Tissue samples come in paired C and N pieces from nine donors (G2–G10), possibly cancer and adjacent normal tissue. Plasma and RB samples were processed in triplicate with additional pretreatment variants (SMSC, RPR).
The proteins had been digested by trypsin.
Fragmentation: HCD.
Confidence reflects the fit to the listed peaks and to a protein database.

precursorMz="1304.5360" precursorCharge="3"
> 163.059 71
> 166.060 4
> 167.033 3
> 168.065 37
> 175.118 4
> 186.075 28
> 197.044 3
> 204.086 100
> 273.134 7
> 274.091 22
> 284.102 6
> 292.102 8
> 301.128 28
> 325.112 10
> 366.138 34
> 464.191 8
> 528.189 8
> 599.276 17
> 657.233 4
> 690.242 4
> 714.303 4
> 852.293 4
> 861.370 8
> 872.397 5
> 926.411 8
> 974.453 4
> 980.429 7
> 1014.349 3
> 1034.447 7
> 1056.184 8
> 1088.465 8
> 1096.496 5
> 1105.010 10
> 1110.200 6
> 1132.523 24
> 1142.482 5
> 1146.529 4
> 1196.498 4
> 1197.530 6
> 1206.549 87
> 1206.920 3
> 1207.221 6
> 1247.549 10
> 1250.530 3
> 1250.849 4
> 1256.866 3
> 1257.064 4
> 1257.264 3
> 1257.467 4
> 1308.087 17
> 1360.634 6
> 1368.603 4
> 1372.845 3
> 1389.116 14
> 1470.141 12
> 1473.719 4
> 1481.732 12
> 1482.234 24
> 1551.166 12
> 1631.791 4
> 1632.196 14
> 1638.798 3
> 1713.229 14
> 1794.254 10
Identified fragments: HexNAc-2H2O 168.07; y1 175.12; HexNAc-H2O 186.08; HexNAc 204.09; a2 273.13; b2 301.13; HexHexNAc 366.14; b3 464.19; Hex2HexNAc 528.19; y5 599.28; y6 714.30; y7 861.37; Y2³⁺ 872.40; Y3³⁺ 926.41; y8 974.45; Y4³⁺ 980.43; Y5³⁺ 1034.45; Y0²⁺ 1105.01; y10 1132.52; Y1²⁺ 1206.55; y11 1247.55; Y2²⁺ 1308.09; y12 1360.63; Y3²⁺ 1389.12; Y4²⁺ 1470.14; y13 1473.72; Y5²⁺ 1551.17; y15 1631.79
Suggested sequence: YHYNGTLLDGTLFDSSYSR plus an N-glycan near 1703 Da; its composition is open
Estimated confidence: 90%
Precursor neutral mass: 3910.586 Da